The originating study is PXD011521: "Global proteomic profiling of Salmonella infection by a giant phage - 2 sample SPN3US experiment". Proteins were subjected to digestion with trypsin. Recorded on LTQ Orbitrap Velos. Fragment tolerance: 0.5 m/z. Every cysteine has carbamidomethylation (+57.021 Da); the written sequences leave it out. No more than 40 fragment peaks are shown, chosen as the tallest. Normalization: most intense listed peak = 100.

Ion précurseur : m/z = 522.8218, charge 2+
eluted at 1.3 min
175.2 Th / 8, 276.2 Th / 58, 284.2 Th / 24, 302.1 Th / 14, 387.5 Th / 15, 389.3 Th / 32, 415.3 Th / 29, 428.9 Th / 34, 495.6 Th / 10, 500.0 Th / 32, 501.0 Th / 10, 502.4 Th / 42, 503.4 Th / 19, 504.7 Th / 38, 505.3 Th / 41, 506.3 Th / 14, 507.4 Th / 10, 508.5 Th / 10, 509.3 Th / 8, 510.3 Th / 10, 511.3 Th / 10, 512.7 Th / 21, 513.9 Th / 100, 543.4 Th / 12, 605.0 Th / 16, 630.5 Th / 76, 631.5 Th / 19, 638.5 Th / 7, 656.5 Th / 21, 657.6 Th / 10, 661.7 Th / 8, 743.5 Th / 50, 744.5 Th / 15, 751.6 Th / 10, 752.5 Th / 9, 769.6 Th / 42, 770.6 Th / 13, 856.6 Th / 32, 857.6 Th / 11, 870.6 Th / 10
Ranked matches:
- STLLQLLTR (0.65)
- STLLQLITR (0.35)
Precursor neutral mass: 1043.629 Da
Labelled peaks (top candidate): y1 175.2 | y2 276.2 | y3 389.3 | y4 502.4 | y5 630.5 | y6 743.5 | y7 856.6 | y7²⁺ 428.9 | b3 302.1 | b4 415.3 | b5 543.4 | b6 656.5 | b7 769.6 | b8 870.6 | b3-H2O 284.2 | b6-H2O 638.5 | b7-H2O 751.6 | parent-H2O²⁺ 513.9 | y4 M+1 503.4 | y5 M+1 631.5 | b6 M+1 657.6 | y6 M+1 744.5 | b7 M+1 770.6 | y7 M+1 857.6